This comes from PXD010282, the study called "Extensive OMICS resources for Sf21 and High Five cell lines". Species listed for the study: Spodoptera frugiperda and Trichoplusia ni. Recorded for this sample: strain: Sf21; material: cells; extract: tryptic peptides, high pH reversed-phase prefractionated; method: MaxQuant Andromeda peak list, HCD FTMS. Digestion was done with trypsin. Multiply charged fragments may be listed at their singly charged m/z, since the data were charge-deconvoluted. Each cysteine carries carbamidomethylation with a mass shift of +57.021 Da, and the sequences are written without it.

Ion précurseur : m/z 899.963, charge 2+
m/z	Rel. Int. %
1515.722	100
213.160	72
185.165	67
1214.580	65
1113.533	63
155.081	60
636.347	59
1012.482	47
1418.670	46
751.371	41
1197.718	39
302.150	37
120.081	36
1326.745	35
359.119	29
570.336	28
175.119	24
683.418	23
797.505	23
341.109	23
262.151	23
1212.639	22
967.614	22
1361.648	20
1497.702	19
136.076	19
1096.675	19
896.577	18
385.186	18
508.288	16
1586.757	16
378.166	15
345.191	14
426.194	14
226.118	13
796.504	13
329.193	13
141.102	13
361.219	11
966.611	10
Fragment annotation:
  1515.722 y13
  213.160 b2
  185.165 a2
  1214.580 y10
  1113.533 y9
  155.081 int(PG)
  636.347 y5
  1012.482 y8
  1418.670 y12
  751.371 y6
  302.150 int(PGF)
  120.081 imm(F)
  175.119 y1
  262.151 y2
  1361.648 y11
  1497.702 y13-H2O
  508.288 y4
  1586.757 y14
  226.118 int(APG)
  361.219 y3
Shortlist:
  VIAPGFTTNFDQFVSR - 99%
PTMs: none | Elemental formula: C83H123N21O24 | Calculated monoisotopic mass: 1797.9050 Da | Intensity explained: 67% | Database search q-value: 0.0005